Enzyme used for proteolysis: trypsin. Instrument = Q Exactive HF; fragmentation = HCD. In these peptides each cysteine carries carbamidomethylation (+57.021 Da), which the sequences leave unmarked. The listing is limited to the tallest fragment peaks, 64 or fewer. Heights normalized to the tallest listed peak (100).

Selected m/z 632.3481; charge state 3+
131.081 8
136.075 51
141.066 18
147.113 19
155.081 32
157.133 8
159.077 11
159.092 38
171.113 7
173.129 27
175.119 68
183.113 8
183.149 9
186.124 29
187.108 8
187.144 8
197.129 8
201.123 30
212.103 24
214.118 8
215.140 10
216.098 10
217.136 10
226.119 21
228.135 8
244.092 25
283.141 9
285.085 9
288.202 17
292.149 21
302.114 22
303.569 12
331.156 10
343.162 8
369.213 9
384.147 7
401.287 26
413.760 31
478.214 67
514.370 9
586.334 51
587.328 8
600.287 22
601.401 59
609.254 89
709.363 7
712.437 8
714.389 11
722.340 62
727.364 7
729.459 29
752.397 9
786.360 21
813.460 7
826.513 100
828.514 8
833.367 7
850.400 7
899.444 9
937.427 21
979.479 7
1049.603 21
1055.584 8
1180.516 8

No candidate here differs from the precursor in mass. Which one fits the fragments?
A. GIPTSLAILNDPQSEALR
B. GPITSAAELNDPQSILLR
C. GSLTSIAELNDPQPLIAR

Best fit: B

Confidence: 0.99
Ion assignments:
y7	826.51
y1	175.12
y5	601.40
b2	155.08
y7(2+)	413.76
y6	729.46
y3	401.29
y2	288.20
b4	369.21
y4	514.37
int LND	343.16
y9	1055.58
y6-17	712.44
b8	727.36